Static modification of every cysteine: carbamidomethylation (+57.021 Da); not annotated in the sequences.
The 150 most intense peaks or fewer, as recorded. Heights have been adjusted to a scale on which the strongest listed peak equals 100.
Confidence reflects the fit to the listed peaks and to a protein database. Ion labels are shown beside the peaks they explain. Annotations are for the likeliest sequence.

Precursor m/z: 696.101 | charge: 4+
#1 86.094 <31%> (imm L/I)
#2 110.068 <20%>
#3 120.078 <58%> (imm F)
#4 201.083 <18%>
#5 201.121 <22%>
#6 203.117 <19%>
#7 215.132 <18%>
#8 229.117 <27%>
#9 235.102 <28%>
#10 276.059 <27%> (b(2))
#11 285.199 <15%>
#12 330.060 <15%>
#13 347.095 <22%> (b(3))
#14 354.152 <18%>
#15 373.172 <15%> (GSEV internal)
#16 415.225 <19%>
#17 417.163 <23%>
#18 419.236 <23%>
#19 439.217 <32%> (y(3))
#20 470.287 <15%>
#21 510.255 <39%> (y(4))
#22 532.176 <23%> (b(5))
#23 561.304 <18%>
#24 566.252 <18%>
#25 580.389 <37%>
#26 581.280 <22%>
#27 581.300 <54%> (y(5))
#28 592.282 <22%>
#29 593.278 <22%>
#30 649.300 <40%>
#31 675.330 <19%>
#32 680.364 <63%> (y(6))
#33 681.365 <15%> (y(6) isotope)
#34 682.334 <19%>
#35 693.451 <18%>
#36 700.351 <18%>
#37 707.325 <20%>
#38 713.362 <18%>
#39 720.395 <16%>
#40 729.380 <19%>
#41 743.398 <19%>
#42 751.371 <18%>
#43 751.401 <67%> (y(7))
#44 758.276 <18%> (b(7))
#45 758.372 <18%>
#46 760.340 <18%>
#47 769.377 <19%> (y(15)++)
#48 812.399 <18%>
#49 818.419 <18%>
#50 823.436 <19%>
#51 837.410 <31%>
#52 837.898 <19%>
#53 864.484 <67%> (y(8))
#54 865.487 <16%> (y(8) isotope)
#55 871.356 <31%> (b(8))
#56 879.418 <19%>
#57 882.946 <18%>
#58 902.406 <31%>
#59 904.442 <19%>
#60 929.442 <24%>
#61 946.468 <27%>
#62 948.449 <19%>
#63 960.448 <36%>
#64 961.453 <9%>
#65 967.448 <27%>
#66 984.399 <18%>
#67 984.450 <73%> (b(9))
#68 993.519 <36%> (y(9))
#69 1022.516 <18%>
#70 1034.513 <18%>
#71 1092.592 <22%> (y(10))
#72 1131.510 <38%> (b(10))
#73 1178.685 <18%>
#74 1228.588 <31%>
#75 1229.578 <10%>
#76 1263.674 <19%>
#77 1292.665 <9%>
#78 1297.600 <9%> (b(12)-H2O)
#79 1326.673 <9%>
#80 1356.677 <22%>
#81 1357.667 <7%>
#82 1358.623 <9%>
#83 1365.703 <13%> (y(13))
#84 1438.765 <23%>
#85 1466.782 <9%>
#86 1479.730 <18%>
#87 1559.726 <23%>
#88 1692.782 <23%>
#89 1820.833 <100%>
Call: DCAGQPELIFIATGSEVELAVAAYEK
Est. probability: 99%
Calculated monoisotopic mass: 2780.3579 Da
Species: Escherichia coli
Neutral mass: 2780.375 Da
Order not fixed by the main ion series: D1-C2, G4-Q5, P6-E7, A12-T13, G14-E16, Y24-K26

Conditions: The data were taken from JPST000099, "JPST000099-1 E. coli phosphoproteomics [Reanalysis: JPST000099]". Sample species: Escherichia coli. Recorded for this sample: extract: phosphopeptide enrichment. The digesting enzyme was trypsin. The data come from TripleTOF 5600.